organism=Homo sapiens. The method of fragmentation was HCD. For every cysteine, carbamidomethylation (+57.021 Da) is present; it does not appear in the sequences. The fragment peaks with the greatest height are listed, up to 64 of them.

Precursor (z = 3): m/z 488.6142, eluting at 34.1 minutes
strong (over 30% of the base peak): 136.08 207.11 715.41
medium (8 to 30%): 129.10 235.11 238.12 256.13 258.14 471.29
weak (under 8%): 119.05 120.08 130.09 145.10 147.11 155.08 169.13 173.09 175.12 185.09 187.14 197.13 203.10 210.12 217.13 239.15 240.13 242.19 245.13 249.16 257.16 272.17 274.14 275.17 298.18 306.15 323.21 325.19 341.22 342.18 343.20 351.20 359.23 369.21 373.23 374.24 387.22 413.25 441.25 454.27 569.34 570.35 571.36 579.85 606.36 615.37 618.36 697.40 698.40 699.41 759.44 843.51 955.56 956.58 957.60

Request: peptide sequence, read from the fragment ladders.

The precursor's neutral mass is 1462.821 Da, given m/z 488.6142 and charge 3+.

y series, C-terminal residue first, counted from water plus a proton (19.018):
y1 147.11: +128.09 = K
y2 275.17: +128.06 = Q
y3 374.24: +99.07 = V
y4 471.29: +97.05 = P
y5 618.36: +147.07 = F
y6 715.41: +97.05 = P
y7 843.51: +128.10 = K
From: last y ion; to: whole peptide (MH+); difference: 620.32 = an unassigned stretch

In the b series, reading runs from the N-terminus and begins at a proton (1.007):
b2 235.11: +234.10 = a gap consistent with A + Y, or F + S, or H + P
b3 306.15: +71.04 = A

The complement of y 843.51 lies 315.18 from b 306.15: an unassigned stretch

Reading, N- to C-terminus: (234.10 Da)A(315.18 Da)KPFPVQK (unresolved stretches are given as masses).

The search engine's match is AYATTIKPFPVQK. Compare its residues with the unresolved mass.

234.10 = AY (calculated 234.100)
315.18 = TTI (calculated 315.179)
Peptide mass: 1462.818 Da (calculated).

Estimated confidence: 99%
Identified fragments: immonium Y at 136.08; a(2) at 207.11; y(6) at 715.41; y(1)-H2O at 129.10; y(4) at 471.29; b(2) at 235.11; ATT-H2O internal at 256.13; y(2)-NH3 at 258.14; y(2)-H2O at 257.16; PVQ internal at 325.19; y(7) at 843.51; y(2) at 275.17; y(1) at 147.11; y(1)-NH3 at 130.09; immonium F at 120.08; PV-CO internal at 169.13; PV internal at 197.13; PF internal at 245.13; IK internal at 242.19; PF-CO internal at 217.13; AT-CO internal at 145.10; PFPV internal at 441.25; y(5) at 618.36; TT-H2O internal at 185.09; AT internal at 173.09; y(11)²⁺ at 615.37; y(4)-NH3 at 454.27; ATT internal at 274.14; KPF internal at 373.23; TT internal at 203.10; y(10)²⁺ at 579.85; PFP internal at 342.18; y(11)-H2O²⁺ at 606.36; AT-H2O internal at 155.08; ATTI internal at 387.22; b(3) at 306.15; y(3) at 374.24